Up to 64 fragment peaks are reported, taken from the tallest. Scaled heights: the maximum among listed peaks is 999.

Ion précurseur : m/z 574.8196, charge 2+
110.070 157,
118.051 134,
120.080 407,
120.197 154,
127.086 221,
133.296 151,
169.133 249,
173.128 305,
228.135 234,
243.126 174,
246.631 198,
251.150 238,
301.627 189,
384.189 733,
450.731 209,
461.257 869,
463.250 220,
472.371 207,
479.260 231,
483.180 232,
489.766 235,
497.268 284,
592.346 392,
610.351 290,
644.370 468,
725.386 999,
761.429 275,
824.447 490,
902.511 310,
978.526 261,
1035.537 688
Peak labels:
  384.189 y3
  497.268 y4
  610.351 y5
  725.386 y6
  824.447 y7
  461.257 y8++
  978.526 y9
  489.766 y9++
  1035.537 y10
  228.135 b3
  902.511 b9
  479.260 y4-H2O
  592.346 y5-H2O
  251.150 LH internal
  110.070 imm(H)
Likeliest peptide: LGGPVDILHLD [high]
PTMs: none; Precursor error: +0.8 ppm; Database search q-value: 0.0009; Neutral mass: 1147.625 Da; Termini: one end was not made by the enzyme; Residues the ladder does not order: L10-D11

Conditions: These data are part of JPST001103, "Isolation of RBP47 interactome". Species: Arabidopsis thaliana. Sample conditions: material: leaf; extract: anti-GFP immunoprecipitate, on-bead tryptic digest. Cleavage enzyme: trypsin. Mass spectrometer used: LTQ Orbitrap.